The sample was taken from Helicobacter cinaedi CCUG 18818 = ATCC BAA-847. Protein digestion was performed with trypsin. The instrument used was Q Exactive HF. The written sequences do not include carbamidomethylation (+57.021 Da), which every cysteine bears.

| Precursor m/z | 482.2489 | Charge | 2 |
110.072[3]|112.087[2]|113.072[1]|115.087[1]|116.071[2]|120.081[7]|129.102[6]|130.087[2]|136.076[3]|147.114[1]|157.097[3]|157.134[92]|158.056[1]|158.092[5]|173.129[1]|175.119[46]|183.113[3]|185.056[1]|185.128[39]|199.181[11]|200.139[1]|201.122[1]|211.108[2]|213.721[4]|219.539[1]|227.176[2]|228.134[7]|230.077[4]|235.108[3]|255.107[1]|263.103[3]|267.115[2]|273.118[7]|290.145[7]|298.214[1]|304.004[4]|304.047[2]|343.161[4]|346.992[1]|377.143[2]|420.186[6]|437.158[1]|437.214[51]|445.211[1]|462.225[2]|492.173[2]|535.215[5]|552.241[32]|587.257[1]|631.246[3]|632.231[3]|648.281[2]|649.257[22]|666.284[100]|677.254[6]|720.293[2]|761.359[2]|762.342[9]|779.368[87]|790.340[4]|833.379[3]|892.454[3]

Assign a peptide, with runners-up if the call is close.
ALINDFDR (very high, 99%)

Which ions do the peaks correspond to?
ion	m/z
y1	175.119
y2	290.145
y3	437.214
y4	552.241
y5	666.284
y6	779.368
y7	892.454
b2	185.128
b3	298.214
y1-17	158.092
y2-17	273.118
y3-17	420.186
y4-17	535.215
y5-17	649.257
y6-18	761.359
y6-17	762.342
a2	157.134
int LI-28	199.181
int IN-28	200.139
int LI	227.176
int IN	228.134
int ND	230.077
int DF-28	235.108
int DF	263.103
int IND	343.161
int NDF	377.143
int NDFD	492.173
imm. R-17	112.087
imm. F	120.081

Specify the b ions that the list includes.
b2 and b3.

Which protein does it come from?
Serine--tRNA ligase (serS, A0AAI8MNJ8), residues 6 to 13.

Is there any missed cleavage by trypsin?
No, none.

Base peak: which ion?
The ion y5 accounts for m/z 666.284: the last 5 residues (NDFDR), charge 1+.